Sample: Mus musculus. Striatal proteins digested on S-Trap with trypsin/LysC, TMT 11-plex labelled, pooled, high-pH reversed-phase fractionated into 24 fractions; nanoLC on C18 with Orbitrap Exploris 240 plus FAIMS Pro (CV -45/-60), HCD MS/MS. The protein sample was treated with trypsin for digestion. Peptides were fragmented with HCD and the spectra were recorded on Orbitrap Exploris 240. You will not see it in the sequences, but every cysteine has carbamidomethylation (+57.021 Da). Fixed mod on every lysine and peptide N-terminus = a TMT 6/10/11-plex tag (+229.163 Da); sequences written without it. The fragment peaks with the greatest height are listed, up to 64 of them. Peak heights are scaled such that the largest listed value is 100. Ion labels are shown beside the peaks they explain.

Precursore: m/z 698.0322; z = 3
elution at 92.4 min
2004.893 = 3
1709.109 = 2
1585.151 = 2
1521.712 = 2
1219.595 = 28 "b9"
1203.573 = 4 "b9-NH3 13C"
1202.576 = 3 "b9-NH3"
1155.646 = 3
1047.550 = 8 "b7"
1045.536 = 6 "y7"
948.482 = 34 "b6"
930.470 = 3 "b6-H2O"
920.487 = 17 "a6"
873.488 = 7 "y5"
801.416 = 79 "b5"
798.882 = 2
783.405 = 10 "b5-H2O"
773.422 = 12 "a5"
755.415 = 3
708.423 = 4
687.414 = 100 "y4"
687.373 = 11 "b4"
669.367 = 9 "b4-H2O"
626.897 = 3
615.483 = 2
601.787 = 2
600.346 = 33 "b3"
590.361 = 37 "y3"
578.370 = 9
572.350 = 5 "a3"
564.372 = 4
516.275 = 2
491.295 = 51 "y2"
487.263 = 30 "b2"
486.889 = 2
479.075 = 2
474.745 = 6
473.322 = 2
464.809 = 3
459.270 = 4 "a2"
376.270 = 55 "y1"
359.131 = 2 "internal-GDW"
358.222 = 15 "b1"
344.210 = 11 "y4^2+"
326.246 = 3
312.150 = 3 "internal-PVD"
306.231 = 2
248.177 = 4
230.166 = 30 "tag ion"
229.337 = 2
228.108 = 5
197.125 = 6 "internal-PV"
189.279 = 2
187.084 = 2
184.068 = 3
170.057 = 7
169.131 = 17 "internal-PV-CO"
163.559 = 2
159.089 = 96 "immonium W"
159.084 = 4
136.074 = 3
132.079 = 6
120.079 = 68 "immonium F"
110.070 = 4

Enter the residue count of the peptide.
14 residues in total.

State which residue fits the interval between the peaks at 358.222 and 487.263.
That is a gap of 129.041, so it matches glutamate (E) (residue mass 129.043).

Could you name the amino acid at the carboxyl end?
K = lysine.

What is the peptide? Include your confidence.
QELSNFVGDWPVDK
Assignment confidence: 0.99
Next best: none

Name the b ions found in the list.
b1, b2, b3, b4, b5, b6, b7 and b9.

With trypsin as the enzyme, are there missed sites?
The peptide contains none.

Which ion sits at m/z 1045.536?
Ion: y7. m/z: 1045.536. Corresponds to the last 7 residues (GDWPVDK), charge 1+.